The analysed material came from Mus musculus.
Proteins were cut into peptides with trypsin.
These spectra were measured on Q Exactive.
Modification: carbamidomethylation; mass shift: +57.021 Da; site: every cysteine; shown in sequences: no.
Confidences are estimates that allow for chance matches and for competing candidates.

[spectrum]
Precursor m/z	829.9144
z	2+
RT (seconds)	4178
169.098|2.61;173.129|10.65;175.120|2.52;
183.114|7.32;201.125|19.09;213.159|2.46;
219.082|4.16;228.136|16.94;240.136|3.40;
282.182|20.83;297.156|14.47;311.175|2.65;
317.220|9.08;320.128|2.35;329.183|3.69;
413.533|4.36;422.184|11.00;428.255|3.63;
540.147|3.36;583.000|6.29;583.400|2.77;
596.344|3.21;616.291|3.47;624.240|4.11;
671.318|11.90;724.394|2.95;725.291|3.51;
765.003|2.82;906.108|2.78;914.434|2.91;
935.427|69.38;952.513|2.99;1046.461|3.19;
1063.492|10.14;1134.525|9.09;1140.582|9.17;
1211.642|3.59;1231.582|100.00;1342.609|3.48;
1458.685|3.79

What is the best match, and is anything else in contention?
VTVQPAQPLTSDCSR
Confidence in the match: confident
Not ruled out: none close

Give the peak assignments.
[(1231.582, "y11"), (935.427, "y8"), (282.182, "b3-H2O"), (201.125, "b2"), (228.136, "internal-VQ"), (297.156, "internal-QPA"), (671.318, "y12-H2O++"), (422.184, "y3"), (173.129, "a2"), (1063.492, "y9"), (1134.525, "y10"), (183.114, "b2-H2O"), (624.240, "y5"), (329.183, "internal-TVQ"), (428.255, "b4"), (725.291, "y6"), (1342.609, "y12-NH3"), (616.291, "y11++"), (596.344, "b6"), (1046.461, "y9-NH3"), (724.394, "b7"), (311.175, "internal-TVQ-H2O"), (169.098, "internal-PA"), (175.120, "y1")]

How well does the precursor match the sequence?
m/z (calc) = 829.9120; error = +2.9 ppm.

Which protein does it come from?
Hedgehog-interacting protein (Hhip, Q7TN16), residues 596 to 610.

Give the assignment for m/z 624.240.
At m/z 624.240 the ion is y5, which denotes the last 5 residues (SDCSR), charge 1+.